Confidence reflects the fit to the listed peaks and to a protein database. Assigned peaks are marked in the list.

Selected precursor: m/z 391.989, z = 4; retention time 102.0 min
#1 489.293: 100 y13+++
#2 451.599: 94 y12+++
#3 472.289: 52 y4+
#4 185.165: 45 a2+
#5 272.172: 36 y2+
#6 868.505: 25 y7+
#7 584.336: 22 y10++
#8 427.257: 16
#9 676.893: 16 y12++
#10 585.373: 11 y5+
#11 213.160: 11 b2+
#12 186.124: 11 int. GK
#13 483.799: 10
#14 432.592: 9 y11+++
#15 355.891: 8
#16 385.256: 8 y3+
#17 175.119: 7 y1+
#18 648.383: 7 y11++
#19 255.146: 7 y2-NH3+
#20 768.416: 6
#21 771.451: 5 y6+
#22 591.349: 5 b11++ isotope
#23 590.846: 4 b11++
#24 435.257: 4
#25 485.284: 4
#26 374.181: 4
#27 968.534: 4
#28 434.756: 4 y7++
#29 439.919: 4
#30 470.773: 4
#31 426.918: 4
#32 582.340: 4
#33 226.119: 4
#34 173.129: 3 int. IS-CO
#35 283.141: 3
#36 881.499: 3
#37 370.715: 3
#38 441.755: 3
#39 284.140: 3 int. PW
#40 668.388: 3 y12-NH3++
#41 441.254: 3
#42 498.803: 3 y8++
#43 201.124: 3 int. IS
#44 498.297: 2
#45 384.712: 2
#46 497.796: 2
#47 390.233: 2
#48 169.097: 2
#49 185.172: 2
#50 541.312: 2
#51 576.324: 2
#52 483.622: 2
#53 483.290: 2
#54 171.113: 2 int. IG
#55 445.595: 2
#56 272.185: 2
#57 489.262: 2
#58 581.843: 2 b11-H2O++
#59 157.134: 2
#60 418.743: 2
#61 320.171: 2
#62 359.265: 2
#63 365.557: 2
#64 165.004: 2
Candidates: {"VIGKGNKPWISLPR": 0.99}
PTMs: none
Molecular formula: C73H121N21O17
Calculated mass: 1563.9249 Da
Bonds covered: 12 of 13
Species: Homo sapiens
Termini: one end was not made by the enzyme
Residues the ladder does not order: G5-N6

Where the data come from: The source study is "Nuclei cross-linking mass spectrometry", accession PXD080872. The analysed material came from Homo sapiens. Recorded for this sample: run type: fraction series; strain: HEK293; material: isolated nuclei; treatment: cross-linked with Azide-A-DSBSO; dose: 4 mM; extract: DBCO-enriched cross-linked peptides. For digestion, trypsin was used. Mass spectrometer Orbitrap Exploris 480, fragmentation HCD.